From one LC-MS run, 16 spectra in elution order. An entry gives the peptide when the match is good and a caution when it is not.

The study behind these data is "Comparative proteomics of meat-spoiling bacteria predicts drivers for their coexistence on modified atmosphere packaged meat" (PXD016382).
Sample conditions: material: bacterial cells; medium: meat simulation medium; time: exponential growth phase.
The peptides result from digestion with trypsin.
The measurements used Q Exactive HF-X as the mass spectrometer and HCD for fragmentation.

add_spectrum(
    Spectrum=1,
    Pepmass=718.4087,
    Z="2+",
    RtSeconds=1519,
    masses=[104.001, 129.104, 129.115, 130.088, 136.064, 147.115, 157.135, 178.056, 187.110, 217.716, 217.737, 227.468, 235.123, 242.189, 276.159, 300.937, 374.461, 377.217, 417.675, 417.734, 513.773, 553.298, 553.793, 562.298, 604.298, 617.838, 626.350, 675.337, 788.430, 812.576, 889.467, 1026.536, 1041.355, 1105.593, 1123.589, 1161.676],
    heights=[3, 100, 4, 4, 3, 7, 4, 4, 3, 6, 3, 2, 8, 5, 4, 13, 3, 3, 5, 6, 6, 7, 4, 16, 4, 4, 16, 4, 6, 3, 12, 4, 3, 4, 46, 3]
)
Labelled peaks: 147.115 [y1] | 276.159 [y2] | 604.298 [y5] | 675.337 [y6] | 788.430 [y7] | 889.467 [y8] | 1026.536 [y9] | 513.773 [y9(2+)] | 1123.589 [y10] | 562.298 [y10(2+)] | 626.350 [y11(2+)] | 129.104 [y1-H2O] | 130.088 [y1-NH3] | 1105.593 [y10-H2O] | 553.298 [y10-H2O(2+)] | 553.793 [y10-NH3(2+)] | 617.838 [y11-NH3(2+)] | 157.135 [a2]
Best match: ALKPHTLAAEQEK
Confidence: 99%
Modifications: none | Protein: Oligopeptidase F (pepF, A0AB35FY78) | Organism: Leuconostoc gelidum

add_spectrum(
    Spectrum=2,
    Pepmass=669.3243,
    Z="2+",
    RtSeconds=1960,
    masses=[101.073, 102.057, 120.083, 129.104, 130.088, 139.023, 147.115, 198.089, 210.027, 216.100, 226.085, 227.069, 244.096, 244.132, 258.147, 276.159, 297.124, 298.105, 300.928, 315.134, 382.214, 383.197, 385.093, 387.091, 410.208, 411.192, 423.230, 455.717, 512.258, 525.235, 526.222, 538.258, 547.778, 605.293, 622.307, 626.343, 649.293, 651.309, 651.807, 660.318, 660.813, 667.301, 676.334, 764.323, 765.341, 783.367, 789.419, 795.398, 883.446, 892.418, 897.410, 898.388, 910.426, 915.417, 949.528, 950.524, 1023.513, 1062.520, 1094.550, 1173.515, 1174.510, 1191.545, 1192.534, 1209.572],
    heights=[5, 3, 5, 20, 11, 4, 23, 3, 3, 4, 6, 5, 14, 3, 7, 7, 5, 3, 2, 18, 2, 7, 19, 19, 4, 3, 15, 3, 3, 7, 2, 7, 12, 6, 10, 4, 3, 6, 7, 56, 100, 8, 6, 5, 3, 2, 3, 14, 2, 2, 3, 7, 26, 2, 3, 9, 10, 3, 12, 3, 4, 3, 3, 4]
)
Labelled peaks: 147.115 [y1] | 276.159 [y2] | 423.230 [y3] | 538.258 [y4] | 667.301 [y5] | 795.398 [y6] | 910.426 [y7] | 455.717 [y7(2+)] | 1023.513 [y8] | 512.258 [y8(2+)] | 1094.550 [y9] | 547.778 [y9(2+)] | 1209.572 [y10] | 605.293 [y10(2+)] | 244.096 [b2] | 315.134 [b3] | 915.417 [b8] | 129.104 [y1-H2O] | 130.088 [y1-NH3] | 258.147 [y2-H2O] | 649.293 [y5-H2O] | 892.418 [y7-H2O] | 226.085 [b2-H2O] | 227.069 [b2-NH3] | 297.124 [b3-H2O] | 298.105 [b3-NH3] | 410.208 [b4-H2O] | 411.192 [b4-NH3] | 525.235 [b5-H2O] | 526.222 [b5-NH3] | 783.367 [b7-NH3] | 897.410 [b8-H2O] | 898.388 [b8-NH3] | 1173.515 [b10-H2O] | 1174.510 [b10-NH3] | 101.073 [a1] | 216.100 [a2] | 660.318 [parent-H2O(2+)] | 660.813 [parent-NH3(2+)] | 244.132 [internal-DK] | 102.057 [imm. E] | 120.083 [imm. F]
Best match: QDAIDKEDFEK
Confidence: 99%
Modifications: none

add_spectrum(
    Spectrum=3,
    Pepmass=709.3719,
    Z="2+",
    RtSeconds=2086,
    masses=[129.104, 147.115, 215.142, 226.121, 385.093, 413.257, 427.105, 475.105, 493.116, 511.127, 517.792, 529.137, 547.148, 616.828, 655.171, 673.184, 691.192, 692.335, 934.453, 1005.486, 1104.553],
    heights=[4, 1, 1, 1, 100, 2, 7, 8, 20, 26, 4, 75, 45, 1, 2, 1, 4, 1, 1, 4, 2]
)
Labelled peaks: 147.115 [y1] | 934.453 [y8] | 1005.486 [y9] | 1104.553 [y10] | 616.828 [y11(2+)] | 413.257 [b4] | 129.104 [y1-H2O]
Best match: ANKVADETDDLVK
Confidence: 90%
Modifications: none | Protein: DAK2 domain-containing protein (KII88_03830, A0AB35FYT3) | Organism: Leuconostoc gelidum

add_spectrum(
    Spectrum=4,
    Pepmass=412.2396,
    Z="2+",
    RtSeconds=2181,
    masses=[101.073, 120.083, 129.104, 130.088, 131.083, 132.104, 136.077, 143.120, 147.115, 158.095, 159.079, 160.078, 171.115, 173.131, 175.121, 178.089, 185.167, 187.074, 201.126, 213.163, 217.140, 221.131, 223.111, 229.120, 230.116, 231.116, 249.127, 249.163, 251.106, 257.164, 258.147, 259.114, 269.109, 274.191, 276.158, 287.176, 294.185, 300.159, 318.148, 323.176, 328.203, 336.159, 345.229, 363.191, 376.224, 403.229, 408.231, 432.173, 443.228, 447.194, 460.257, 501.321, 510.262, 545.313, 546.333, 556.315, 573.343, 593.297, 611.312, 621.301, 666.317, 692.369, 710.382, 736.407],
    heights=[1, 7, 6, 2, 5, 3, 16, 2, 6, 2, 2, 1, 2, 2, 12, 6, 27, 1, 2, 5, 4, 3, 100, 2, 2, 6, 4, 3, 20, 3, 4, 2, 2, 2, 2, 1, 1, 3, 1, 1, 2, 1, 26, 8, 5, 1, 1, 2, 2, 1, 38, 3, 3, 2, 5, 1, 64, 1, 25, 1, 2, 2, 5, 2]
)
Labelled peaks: 147.115 [y1] | 276.158 [y2] | 363.191 [y3] | 510.262 [y4] | 611.312 [y5] | 710.382 [y6] | 213.163 [b2] | 129.104 [y1-H2O] | 130.088 [y1-NH3] | 258.147 [y2-H2O] | 593.297 [y5-H2O] | 692.369 [y6-H2O] | 185.167 [a2] | 403.229 [parent-H2O(2+)] | 318.148 [internal-TFS-H2O] | 336.159 [internal-TFS] | 120.083 [imm. F]
Best match: LVTFSEK
Confidence: 90%
Modifications: none
Probably co-isolated: SYIDAVR (2+, m/z 412.22): 175.121 [y1] | 251.106 [b2] | 274.191 [y2] | 345.229 [y3] | 460.257 [y4] | 573.343 [y5] | 736.407 [y6]

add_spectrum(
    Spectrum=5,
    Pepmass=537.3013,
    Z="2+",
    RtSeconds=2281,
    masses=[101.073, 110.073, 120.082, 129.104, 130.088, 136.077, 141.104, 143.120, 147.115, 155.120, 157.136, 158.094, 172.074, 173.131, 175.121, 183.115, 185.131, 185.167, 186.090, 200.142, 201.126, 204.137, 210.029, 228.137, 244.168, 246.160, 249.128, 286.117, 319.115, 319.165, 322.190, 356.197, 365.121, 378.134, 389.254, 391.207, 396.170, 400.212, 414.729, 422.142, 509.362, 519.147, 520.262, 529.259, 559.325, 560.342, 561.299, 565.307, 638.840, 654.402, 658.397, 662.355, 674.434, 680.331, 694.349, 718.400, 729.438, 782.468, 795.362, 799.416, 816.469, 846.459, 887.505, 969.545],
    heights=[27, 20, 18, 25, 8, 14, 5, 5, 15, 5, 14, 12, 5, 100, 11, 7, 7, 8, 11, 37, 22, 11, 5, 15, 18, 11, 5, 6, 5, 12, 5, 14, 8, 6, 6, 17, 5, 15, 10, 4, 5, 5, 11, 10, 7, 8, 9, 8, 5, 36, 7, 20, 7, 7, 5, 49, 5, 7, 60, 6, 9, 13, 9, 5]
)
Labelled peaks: 175.121 [y1] | 718.400 [y6] | 846.459 [y7] | 228.137 [b2] | 356.197 [b3] | 158.094 [y1-NH3] | 654.402 [y6-CH4SO] | 414.729 [y7-H2O(2+)] | 200.142 [a2] | 101.073 [imm. Q]
Best match: NLQPVM[Oxidation]SLR
Confidence: 90%
Modifications: oxidation on M6

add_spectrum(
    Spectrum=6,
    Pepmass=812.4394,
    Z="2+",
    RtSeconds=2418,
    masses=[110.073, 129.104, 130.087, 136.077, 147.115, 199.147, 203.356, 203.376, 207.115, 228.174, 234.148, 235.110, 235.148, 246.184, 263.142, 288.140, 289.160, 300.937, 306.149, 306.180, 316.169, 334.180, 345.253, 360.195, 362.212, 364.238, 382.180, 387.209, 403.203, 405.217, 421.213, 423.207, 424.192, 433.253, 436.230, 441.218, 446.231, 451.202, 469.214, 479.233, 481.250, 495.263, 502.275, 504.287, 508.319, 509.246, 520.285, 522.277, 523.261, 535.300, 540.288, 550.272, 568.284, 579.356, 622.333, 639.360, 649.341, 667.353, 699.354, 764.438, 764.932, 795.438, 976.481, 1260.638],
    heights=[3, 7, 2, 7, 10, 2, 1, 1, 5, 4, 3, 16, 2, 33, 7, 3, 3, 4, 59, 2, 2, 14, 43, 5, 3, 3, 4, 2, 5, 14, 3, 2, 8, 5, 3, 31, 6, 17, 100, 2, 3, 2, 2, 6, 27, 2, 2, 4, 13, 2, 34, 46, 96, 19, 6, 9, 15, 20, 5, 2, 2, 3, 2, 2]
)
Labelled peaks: 147.115 [y1] | 234.148 [y2] | 446.231 [y4] | 976.481 [y9] | 1260.638 [y12] | 699.354 [y13(2+)] | 364.238 [b3] | 129.104 [y1-H2O] | 130.087 [y1-NH3] | 110.073 [imm. H]
Best match: LLHGQVATAWTPDSK
Confidence: 90%
Modifications: none

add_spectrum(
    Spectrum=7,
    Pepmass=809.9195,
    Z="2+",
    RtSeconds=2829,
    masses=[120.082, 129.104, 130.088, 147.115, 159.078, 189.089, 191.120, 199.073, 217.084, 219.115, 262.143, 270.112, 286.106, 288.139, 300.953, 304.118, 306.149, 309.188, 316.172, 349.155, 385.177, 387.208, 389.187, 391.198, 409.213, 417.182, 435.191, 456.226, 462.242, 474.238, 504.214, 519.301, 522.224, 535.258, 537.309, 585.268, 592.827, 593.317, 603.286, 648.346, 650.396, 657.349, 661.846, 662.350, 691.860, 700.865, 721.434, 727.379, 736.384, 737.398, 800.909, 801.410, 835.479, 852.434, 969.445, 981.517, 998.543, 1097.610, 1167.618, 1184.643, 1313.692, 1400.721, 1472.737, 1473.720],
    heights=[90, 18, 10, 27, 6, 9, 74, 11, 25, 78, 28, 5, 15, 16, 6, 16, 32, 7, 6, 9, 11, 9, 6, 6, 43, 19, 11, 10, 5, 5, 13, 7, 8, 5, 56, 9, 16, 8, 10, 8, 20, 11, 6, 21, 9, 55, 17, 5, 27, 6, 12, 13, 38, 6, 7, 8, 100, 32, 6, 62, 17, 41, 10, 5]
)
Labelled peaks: 147.115 [y1] | 262.143 [y2] | 409.213 [y3] | 537.309 [y4] | 650.396 [y5] | 721.434 [y6] | 835.479 [y7] | 998.543 [y8] | 1097.610 [y9] | 1184.643 [y10] | 592.827 [y10(2+)] | 1313.692 [y11] | 657.349 [y11(2+)] | 1400.721 [y12] | 700.865 [y12(2+)] | 736.384 [y13(2+)] | 219.115 [b2] | 306.149 [b3] | 435.191 [b4] | 522.224 [b5] | 969.445 [b9] | 129.104 [y1-H2O] | 130.088 [y1-NH3] | 391.198 [y3-H2O] | 519.301 [y4-H2O] | 981.517 [y8-NH3] | 1167.618 [y10-NH3] | 648.346 [y11-H2O(2+)] | 691.860 [y12-H2O(2+)] | 727.379 [y13-H2O(2+)] | 288.139 [b3-H2O] | 417.182 [b4-H2O] | 504.214 [b5-H2O] | 603.286 [b6-H2O] | 191.120 [a2] | 800.909 [parent-H2O(2+)] | 801.410 [parent-NH3(2+)] | 159.078 [internal-AS] | 189.089 [internal-SE-CO] | 199.073 [internal-SE-H2O] | 217.084 [internal-SE] | 286.106 [internal-SES-H2O] | 304.118 [internal-SES] | 349.155 [internal-YNA] | 462.242 [internal-YNAI] | 120.082 [imm. F]
Best match: FASESVYNAIKFDK
Confidence: 99%
Modifications: none | Protein: Aldehyde-alcohol dehydrogenase (adhE, A0AB35G039) | Organism: Leuconostoc gelidum

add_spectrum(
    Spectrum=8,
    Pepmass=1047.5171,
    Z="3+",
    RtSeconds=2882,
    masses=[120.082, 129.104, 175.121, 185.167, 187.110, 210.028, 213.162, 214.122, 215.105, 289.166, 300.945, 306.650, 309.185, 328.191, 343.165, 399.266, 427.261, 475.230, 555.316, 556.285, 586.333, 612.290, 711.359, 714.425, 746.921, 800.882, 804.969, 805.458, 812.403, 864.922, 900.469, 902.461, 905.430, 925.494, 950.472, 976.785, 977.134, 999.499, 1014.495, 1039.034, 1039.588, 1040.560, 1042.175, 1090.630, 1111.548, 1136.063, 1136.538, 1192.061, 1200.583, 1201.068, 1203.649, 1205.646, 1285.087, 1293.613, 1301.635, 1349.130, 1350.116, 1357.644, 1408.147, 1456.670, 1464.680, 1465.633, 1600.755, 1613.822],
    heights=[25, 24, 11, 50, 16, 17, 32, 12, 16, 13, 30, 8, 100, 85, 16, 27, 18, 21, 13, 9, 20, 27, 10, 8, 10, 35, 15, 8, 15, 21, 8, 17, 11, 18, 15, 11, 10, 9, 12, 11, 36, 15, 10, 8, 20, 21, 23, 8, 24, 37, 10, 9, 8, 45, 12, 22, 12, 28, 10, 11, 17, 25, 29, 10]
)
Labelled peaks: 175.121 [y1] | 289.166 [y2] | 475.230 [y4] | 612.290 [y5] | 306.650 [y5(2+)] | 711.359 [y6] | 812.403 [y7] | 925.494 [y8] | 1111.548 [y10] | 556.285 [y10(2+)] | 1600.755 [y14] | 800.882 [y14(2+)] | 864.922 [y15(2+)] | 1014.495 [y18(2+)] | 1136.063 [y20(2+)] | 1200.583 [y21(2+)] | 1293.613 [y22(2+)] | 1357.644 [y23(2+)] | 1464.680 [y25(2+)] | 213.162 [b2] | 328.191 [b3] | 427.261 [b4] | 555.316 [b5] | 1192.061 [y21-NH3(2+)] | 1285.087 [y22-NH3(2+)] | 1349.130 [y23-NH3(2+)] | 185.167 [a2] | 399.266 [a4] | 187.110 [internal-VD-CO] | 215.105 [internal-VD] | 343.165 [internal-DVQ]
Best match: LVDVQWENEEGLKPNYDADLTVHGENR
Confidence: 99%
Modifications: none | Protein: GTP diphosphokinase (KII88_00940, A0AB35FWK3) | Organism: Leuconostoc gelidum

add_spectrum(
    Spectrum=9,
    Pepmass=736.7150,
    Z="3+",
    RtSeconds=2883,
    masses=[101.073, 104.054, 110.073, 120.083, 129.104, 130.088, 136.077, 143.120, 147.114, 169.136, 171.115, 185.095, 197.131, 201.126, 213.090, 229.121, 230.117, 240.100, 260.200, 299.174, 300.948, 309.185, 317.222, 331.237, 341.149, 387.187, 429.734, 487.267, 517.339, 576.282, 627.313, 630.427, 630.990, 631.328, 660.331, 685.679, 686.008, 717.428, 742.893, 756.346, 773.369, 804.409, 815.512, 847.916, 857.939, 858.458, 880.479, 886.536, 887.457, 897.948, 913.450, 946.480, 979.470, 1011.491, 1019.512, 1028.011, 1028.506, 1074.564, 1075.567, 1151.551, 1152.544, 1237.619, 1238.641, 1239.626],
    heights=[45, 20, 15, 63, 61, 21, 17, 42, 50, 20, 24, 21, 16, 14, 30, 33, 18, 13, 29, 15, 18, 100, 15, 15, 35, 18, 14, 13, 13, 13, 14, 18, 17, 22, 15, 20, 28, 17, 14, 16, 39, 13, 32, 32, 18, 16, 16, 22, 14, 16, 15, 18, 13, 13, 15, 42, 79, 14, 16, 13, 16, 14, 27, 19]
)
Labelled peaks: 147.114 [y1] | 260.200 [y2] | 517.339 [y5] | 630.427 [y6] | 815.512 [y8] | 1019.512 [y20(2+)] | 171.115 [b2] | 299.174 [b3] | 129.104 [y1-H2O] | 130.088 [y1-NH3] | 946.480 [y19-H2O(2+)] | 143.120 [a2] | 101.073 [imm. Q] | 104.054 [imm. M] | 120.083 [imm. F]
Best match: AVQEGDKDGGAFM[Oxidation]AGQISGLIK
Confidence: 90%
Modifications: oxidation on M13

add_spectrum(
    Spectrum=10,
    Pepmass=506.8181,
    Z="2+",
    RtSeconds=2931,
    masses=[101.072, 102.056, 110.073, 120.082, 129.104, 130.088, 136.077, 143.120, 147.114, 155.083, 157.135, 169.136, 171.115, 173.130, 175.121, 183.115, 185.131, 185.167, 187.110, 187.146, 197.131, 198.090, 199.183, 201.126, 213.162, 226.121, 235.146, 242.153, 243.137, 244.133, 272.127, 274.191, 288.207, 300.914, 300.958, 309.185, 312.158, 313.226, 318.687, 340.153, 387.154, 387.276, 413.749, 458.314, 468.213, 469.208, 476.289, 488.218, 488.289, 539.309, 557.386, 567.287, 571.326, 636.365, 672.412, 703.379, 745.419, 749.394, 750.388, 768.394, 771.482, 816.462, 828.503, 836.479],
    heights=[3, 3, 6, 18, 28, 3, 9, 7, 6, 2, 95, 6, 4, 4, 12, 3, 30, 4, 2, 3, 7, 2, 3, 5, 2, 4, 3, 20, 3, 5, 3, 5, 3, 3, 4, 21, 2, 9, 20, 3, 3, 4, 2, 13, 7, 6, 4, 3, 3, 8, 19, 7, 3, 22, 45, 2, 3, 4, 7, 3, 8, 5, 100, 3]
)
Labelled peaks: 175.121 [y1] | 288.207 [y2] | 387.276 [y3] | 458.314 [y4] | 557.386 [y5] | 672.412 [y6] | 771.482 [y7] | 828.503 [y8] | 185.131 [b2] | 242.153 [b3] | 157.135 [a2] | 143.120 [internal-IG-CO] | 171.115 [internal-IG] | 185.167 [internal-VI-CO] | 213.162 [internal-VI] | 272.127 [internal-GVD]
Best match: AIGVDVAVIR
Confidence: 90%
Could also be: ALGVDVAVIR, 5%
I/L variants: identical fragment masses.
Modifications: none

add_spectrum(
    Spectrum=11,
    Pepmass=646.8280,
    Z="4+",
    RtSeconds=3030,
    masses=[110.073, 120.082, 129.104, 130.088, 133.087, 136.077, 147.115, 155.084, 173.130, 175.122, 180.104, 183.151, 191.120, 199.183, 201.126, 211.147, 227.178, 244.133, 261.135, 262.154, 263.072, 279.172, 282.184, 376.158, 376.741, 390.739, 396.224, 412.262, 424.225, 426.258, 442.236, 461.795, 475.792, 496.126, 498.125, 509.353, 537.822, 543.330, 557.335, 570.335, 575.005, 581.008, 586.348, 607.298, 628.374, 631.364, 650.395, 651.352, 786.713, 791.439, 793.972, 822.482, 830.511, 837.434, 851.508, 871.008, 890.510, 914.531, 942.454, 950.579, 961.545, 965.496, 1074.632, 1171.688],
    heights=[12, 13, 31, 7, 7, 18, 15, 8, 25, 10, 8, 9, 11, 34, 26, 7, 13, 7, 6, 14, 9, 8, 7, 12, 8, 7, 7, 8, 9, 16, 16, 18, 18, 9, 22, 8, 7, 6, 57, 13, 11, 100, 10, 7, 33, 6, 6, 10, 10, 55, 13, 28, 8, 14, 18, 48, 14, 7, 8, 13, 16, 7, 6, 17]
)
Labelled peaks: 175.122 [y1] | 262.154 [y2] | 651.352 [y5] | 837.434 [y6] | 965.496 [y7] | 942.454 [y15(2+)] | 786.713 [y19(3+)] | 227.178 [b2] | 244.133 [y4-NH3(2+)] | 607.298 [y9-NH3(2+)] | 199.183 [a2] | 110.073 [imm. H] | 120.082 [imm. F]
Best match: ILM[Oxidation]DLVVNHTSDQHQWFIESR
Confidence: 90%
Modifications: oxidation on M3

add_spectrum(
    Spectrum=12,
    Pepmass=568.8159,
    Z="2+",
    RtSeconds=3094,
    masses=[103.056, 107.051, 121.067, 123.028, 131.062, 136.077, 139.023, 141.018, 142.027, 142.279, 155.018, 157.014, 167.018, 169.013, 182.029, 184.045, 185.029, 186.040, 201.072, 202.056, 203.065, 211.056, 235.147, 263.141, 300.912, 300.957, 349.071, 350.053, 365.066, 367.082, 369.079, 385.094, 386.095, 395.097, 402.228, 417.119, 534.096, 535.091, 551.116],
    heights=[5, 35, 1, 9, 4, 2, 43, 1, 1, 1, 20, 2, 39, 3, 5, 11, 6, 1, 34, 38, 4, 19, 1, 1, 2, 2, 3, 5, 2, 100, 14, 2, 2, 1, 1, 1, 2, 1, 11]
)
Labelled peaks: 402.228 [y7(2+)] | 263.141 [b2] | 235.147 [a2] | 136.077 [imm. Y]
Best match: VYAPFDGIVR
Confidence: 60%

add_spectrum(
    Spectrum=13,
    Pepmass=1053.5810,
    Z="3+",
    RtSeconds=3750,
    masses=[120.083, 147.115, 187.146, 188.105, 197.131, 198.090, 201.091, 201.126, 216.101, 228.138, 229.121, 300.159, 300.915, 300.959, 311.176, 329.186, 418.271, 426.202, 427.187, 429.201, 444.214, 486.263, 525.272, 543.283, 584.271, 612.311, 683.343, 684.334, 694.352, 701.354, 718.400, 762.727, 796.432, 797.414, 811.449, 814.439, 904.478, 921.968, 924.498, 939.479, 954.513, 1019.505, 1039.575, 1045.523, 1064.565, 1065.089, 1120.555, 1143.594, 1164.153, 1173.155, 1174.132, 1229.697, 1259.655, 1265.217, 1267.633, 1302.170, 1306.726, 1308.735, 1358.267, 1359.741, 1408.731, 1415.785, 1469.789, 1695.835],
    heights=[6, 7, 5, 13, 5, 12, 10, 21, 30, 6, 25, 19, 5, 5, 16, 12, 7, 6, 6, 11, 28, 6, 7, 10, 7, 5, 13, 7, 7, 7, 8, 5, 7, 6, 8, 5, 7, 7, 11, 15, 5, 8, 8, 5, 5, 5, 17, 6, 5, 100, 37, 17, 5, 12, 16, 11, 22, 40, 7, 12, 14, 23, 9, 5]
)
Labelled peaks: 147.115 [y1] | 811.449 [y9] | 1306.726 [y14] | 1469.789 [y15] | 954.513 [y19(2+)] | 1173.155 [y23(2+)] | 1229.697 [y24(2+)] | 1265.217 [y25(2+)] | 1308.735 [y26(2+)] | 1358.267 [y27(2+)] | 1415.785 [y28(2+)] | 216.101 [b2] | 329.186 [b3] | 444.214 [b4] | 543.283 [b5] | 701.354 [b7] | 814.439 [b8] | 201.126 [y2-NH3] | 1164.153 [y23-H2O(2+)] | 198.090 [b2-H2O] | 311.176 [b3-H2O] | 426.202 [b4-H2O] | 427.187 [b4-NH3] | 525.272 [b5-H2O] | 612.311 [b6-H2O] | 683.343 [b7-H2O] | 684.334 [b7-NH3] | 796.432 [b8-H2O] | 797.414 [b8-NH3] | 188.105 [a2] | 197.131 [internal-PV] | 228.138 [internal-AGV] | 229.121 [internal-ID] | 300.159 [internal-IAD]
Best match: NTIDVSAIPVLQSLTHYPVIADASHAAGVAK
Confidence: 90%
Modifications: none

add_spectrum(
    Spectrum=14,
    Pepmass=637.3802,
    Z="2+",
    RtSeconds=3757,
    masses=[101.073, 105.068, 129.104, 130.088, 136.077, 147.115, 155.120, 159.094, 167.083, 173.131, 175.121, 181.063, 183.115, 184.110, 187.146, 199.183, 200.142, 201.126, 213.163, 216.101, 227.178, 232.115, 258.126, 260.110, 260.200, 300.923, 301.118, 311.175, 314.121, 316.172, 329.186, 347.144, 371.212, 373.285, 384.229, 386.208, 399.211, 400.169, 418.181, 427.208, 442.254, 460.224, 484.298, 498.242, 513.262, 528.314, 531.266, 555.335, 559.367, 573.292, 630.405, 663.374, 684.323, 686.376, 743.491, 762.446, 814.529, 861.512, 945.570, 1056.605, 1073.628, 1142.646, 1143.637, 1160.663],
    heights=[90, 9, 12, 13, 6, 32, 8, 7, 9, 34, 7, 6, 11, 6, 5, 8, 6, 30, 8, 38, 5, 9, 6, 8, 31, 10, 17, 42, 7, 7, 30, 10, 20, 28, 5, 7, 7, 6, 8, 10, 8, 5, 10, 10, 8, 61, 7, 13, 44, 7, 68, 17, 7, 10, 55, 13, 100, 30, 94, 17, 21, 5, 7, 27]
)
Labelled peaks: 147.115 [y1] | 260.200 [y2] | 373.285 [y3] | 559.367 [y4] | 630.405 [y5] | 743.491 [y6] | 814.529 [y7] | 945.570 [y8] | 1073.628 [y9] | 1160.663 [y10] | 201.126 [b2] | 329.186 [b3] | 460.224 [b4] | 531.266 [b5] | 129.104 [y1-H2O] | 130.088 [y1-NH3] | 1056.605 [y9-NH3] | 1142.646 [y10-H2O] | 1143.637 [y10-NH3] | 183.115 [b2-H2O] | 311.175 [b3-H2O] | 173.131 [a2] | 199.183 [internal-LL-CO] | 216.101 [internal-SQ] | 227.178 [internal-LL] | 232.115 [internal-QM-CO] | 258.126 [internal-AW] | 260.110 [internal-QM] | 316.172 [internal-MAL] | 347.144 [internal-SQM] | 371.212 [internal-LAW] | 418.181 [internal-SQMA] | 484.298 [internal-LAWL] | 101.073 [imm. Q] | 159.094 [imm. W]
Best match: LSQMALAWLLK
Confidence: 99%
Modifications: none

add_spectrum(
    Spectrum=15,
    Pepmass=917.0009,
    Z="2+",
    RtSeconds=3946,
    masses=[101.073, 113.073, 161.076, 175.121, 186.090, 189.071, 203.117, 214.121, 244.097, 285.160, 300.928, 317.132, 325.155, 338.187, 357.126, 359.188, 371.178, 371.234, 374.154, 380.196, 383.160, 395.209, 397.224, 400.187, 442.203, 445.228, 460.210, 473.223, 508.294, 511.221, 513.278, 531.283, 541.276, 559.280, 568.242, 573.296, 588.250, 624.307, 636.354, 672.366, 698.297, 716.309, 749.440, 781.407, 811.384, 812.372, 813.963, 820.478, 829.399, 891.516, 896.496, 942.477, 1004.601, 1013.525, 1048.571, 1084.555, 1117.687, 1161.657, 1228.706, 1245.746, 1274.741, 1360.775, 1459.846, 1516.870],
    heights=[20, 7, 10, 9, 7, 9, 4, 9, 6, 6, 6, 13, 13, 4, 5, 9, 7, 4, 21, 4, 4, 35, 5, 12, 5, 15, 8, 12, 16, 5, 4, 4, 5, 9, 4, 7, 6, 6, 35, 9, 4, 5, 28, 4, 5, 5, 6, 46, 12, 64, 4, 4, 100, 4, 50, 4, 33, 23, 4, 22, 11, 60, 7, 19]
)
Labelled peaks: 175.121 [y1] | 338.187 [y2] | 395.209 [y3] | 508.294 [y4] | 636.354 [y5] | 749.440 [y6] | 820.478 [y7] | 891.516 [y8] | 1004.601 [y9] | 1117.687 [y10] | 1245.746 [y11] | 1360.775 [y12] | 1459.846 [y13] | 1516.870 [y14] | 189.071 [b2] | 317.132 [b3] | 374.154 [b4] | 473.223 [b5] | 588.250 [b6] | 716.309 [b7] | 829.399 [b8] | 942.477 [b9] | 1013.525 [b10] | 1084.555 [b11] | 813.963 [y15-H2O(2+)] | 357.126 [b4-NH3] | 698.297 [b7-H2O] | 811.384 [b8-H2O] | 812.372 [b8-NH3] | 161.076 [a2] | 445.228 [a5] | 186.090 [internal-QG] | 244.097 [internal-DQ] | 285.160 [internal-QGV] | 400.187 [internal-QGVD] | 101.073 [imm. Q]
Best match: GMQGVDQILAAIQIGYR
Confidence: 99%
Modifications: none

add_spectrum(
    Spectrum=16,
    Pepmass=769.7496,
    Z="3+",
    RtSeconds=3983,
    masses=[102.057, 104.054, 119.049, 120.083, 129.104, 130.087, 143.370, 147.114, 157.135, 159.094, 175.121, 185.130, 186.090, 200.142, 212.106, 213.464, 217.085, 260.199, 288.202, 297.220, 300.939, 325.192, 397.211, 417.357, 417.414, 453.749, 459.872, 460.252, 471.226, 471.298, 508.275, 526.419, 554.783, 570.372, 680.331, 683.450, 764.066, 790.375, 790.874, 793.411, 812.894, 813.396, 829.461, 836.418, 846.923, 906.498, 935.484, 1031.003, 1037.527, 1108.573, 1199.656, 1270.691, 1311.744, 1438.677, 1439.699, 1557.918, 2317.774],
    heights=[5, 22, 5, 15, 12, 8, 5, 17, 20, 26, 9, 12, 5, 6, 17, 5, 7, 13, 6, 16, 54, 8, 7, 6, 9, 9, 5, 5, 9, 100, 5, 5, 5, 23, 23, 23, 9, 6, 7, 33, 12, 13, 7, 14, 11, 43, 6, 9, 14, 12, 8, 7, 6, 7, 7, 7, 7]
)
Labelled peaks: 147.114 [y1] | 260.199 [y2] | 471.298 [y4] | 570.372 [y5] | 683.450 [y6] | 1199.656 [y10] | 1270.691 [y11] | 680.331 [b5] | 793.411 [b6] | 397.211 [b6(2+)] | 906.498 [b7] | 453.749 [b7(2+)] | 1037.527 [b8] | 1108.573 [b9] | 554.783 [b9(2+)] | 1438.677 [b12] | 812.894 [b13(2+)] | 129.104 [y1-H2O] | 130.087 [y1-NH3] | 764.066 [parent-NH3(3+)] | 212.106 [internal-PN] | 217.085 [internal-TD] | 325.192 [internal-PNL] | 104.054 [imm. M] | 120.083 [imm. F] | 159.094 [imm. W] | 813.396 [b13(2+)+i]
Best match: RFDNFIIMATDNWIVPNLK
Confidence: 99%
Modifications: none